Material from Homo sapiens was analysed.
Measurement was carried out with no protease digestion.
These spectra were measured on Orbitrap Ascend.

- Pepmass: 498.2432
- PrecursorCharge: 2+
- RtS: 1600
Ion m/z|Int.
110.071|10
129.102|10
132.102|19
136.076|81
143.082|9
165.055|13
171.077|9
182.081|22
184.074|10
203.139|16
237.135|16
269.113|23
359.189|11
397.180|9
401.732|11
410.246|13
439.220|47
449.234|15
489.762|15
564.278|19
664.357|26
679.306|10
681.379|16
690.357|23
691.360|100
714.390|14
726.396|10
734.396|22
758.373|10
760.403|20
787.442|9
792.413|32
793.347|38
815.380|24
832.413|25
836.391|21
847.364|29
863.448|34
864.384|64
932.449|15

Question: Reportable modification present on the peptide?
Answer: Negative.

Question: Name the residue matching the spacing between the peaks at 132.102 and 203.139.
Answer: Gap: 71.037 | Match: alanine (A) | Residue mass: 71.037

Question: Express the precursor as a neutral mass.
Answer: The m/z less the proton mass (1.00728), all multiplied by 2, is 994.472 Da.

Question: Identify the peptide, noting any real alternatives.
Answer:
* YGDKQSNAL, probability 99%

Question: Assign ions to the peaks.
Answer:
132.102  y1+
136.076  imm. Y
203.139  y2+
397.180  b7++
679.306  b6+
758.373  y7-NH3+
793.347  b7+
832.413  y8+
836.391  a8+
847.364  b8-NH3+
864.384  b8+

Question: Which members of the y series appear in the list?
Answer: y1, y2 and y8.

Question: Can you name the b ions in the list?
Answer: b6, b7 and b8.

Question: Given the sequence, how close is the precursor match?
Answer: The calculated value is m/z 498.2433, and the resulting error is -0.1 ppm.